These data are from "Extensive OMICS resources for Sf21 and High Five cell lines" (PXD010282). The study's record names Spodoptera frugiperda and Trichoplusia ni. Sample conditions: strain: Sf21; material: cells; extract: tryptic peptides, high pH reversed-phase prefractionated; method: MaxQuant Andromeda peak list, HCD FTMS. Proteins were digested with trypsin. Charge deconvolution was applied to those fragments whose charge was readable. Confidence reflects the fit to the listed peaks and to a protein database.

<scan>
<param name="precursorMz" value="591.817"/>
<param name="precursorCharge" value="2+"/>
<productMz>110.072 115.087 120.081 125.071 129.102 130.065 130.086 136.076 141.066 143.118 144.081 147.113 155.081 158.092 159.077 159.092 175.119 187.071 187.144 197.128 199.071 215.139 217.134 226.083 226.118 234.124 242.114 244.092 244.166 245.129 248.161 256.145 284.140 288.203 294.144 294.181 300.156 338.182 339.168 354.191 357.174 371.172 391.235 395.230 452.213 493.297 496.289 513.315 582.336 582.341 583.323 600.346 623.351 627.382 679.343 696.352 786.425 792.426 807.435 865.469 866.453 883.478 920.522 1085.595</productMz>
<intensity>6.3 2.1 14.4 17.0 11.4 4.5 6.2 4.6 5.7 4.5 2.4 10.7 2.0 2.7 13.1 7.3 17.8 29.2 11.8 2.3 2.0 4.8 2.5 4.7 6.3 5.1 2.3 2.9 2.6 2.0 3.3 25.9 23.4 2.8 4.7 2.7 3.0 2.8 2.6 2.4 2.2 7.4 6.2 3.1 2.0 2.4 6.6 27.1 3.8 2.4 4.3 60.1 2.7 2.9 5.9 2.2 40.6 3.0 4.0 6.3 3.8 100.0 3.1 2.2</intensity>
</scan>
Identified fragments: 175.119 y1 +R | 288.203 y2 +L | 513.315 y4 +PQ | 600.346 y5 +S | 786.425 y6 +W | 883.478 y7 +P | 187.071 b2 +GE | 300.156 b3 +I | 158.092 y1-NH3 | 496.289 y4-NH3 | 582.336 y5-H2O | 583.323 y5-NH3 | 865.469 y7-H2O | 866.453 y7-NH3 | 159.077 a2 | 226.118 int PQ | 256.145 int PW-CO | 284.140 int PW | 371.172 int PWS | 159.092 Imm-W
Proposed sequence: GEIPWSPQLR
Confidence in the match: secure
Mods: none; Elemental formula: C54H83N15O15; Calculated monoisotopic mass: 1181.6193 Da; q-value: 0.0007; Neutral mass: 1181.619 Da; Stretches of unproven order: G1-E2, P7-Q8